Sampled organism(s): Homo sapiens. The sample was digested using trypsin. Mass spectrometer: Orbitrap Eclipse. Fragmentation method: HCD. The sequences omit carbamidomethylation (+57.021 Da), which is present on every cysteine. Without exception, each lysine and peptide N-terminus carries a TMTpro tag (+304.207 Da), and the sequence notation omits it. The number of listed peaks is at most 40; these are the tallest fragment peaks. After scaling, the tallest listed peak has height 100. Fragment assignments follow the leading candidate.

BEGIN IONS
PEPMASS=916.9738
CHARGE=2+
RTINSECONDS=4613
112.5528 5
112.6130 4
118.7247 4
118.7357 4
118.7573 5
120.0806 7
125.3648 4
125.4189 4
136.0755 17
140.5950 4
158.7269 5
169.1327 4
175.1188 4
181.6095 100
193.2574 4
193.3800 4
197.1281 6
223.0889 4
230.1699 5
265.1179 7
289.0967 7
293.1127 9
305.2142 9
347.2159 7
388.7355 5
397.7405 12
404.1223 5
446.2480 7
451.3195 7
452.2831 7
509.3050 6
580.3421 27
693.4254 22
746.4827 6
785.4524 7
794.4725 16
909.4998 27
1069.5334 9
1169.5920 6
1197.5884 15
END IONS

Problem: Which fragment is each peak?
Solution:
| m/z | ion |
|---|---|
| 452.2831 | b1 +F |
| 580.3421 | b2 +Q |
| 693.4254 | b3 +L |
| 794.4725 | b4 +T |
| 909.4998 | b5 +D |
| 1069.5334 | b6 +C |
| 1197.5884 | b7 +Q |
| 1169.5920 | a7 |
| 404.1223 | internal-DCQ |
| 120.0806 | immonium F |
| 136.0755 | immonium Y |
| 305.2142 | tag ion |

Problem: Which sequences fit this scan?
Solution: FQLTDCQIYEVL
Match probability: 99%
Other contenders: none

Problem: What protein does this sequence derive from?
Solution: Dihydropyrimidinase-related protein 2 (DPYSL2, Q16555), residues 174 to 185.

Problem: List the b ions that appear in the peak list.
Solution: b1, b2, b3, b4, b5, b6 and b7.

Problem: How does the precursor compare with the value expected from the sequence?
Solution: Calculated m/z 916.9748 implies an error of -1.1 ppm.

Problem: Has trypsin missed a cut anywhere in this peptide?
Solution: No missed sites.